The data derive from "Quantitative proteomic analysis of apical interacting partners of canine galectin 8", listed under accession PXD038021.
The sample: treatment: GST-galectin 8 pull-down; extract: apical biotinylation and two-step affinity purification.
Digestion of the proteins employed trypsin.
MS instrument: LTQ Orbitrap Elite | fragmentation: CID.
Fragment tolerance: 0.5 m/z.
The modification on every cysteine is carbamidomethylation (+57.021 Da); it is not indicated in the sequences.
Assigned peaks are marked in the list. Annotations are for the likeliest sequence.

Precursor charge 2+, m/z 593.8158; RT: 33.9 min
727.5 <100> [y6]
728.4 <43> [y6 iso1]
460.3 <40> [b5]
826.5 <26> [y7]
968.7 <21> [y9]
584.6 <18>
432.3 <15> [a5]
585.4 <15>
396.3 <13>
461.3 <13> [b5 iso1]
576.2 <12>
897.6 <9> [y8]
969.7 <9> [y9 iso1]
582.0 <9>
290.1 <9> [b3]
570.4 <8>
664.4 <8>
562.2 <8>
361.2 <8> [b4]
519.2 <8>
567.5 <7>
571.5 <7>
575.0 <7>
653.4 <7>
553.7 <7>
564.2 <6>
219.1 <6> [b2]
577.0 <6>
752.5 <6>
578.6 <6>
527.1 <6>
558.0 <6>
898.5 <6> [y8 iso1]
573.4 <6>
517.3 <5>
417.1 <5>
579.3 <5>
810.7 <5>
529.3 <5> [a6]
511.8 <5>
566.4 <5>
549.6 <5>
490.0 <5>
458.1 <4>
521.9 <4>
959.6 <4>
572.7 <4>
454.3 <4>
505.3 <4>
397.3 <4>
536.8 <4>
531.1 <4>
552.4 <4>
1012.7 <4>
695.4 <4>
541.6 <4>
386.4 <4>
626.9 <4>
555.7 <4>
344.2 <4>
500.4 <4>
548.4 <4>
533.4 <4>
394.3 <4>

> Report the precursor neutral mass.
The expression (m/z − 1.00728) × 2 evaluates to 1185.617 Da.

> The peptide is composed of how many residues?
The peptide is 11 residues long.

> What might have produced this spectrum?
AM[Oxidation]AAVPQDVIR
Reliability: very high
Next best: none

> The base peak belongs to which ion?
The peak at m/z 727.5 is the ion y6, which here means the last 6 residues (PQDVIR), charge 1+.

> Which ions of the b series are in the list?
b2, b3, b4 and b5.